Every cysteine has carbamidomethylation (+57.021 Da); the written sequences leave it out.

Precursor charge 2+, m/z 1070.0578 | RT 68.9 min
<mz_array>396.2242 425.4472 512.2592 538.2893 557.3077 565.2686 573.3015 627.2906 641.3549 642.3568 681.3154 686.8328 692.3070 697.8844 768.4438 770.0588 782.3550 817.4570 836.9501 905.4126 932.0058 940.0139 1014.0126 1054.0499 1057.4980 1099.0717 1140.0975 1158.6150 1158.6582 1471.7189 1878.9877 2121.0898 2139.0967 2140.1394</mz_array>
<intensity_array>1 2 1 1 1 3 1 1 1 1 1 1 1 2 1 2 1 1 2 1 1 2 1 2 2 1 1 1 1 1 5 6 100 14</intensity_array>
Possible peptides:
1. EIAIEIVDKFLSTDFEGGR: 0.60
Explained peaks: 565.2686 y5, 768.4438 b7, 1158.6582 b10, 1878.9877 y17-H2O, 538.2893 b5-H2O, 2139.0967 prec

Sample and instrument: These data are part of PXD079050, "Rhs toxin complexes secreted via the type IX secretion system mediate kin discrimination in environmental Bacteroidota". The sample was taken from Chryseobacterium nematophagum. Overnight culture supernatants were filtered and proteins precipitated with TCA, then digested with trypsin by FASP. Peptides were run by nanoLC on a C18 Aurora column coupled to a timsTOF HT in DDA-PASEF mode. Sample conditions: material: culture supernatant (secreted proteins); time: overnight culture; extract: TCA precipitation. Enzyme used for proteolysis: trypsin. The instrument in this experiment was timsTOF HT.